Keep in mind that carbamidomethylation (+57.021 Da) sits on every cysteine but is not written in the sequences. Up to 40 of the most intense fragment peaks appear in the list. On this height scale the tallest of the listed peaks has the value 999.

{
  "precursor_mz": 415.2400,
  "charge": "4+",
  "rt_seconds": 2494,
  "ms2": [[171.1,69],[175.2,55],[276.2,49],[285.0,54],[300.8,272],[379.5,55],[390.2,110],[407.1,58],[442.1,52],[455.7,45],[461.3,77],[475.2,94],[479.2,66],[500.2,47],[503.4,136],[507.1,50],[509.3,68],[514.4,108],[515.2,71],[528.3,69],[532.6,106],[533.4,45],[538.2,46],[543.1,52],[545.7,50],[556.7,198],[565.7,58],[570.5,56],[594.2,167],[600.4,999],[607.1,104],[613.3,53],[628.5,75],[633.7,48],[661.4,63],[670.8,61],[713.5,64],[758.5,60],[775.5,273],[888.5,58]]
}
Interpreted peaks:
ion	m/z
y1 +R	175.2
y3 +SK	390.2
y4 +I	503.4
y5 +P	600.4
y5^2	300.8
y6 +I	713.5
y11^2	607.1
y12^2 +K	670.8
b2 +AV	171.1
Suggested sequence: AVFKAGQENIPISKR - 0.99
Monoisotopic mass: 1656.9311 Da
Mass error: -0.1 ppm
Intensity explained: 44%
Bond coverage: 8 of 14
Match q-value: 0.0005
From protein: Sodium/potassium-transporting ATPase subunit alpha (LOC110081459, A0ABM5F4D5)
Location: 436-450
Protein's organism: Pogona vitticeps
Observed mass: 1656.931 Da

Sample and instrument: Sample origin: Pogona vitticeps. The proteins had been digested by trypsin. Acquired on Orbitrap Fusion Lumos. Fragment m/z values are accurate only to about 0.5.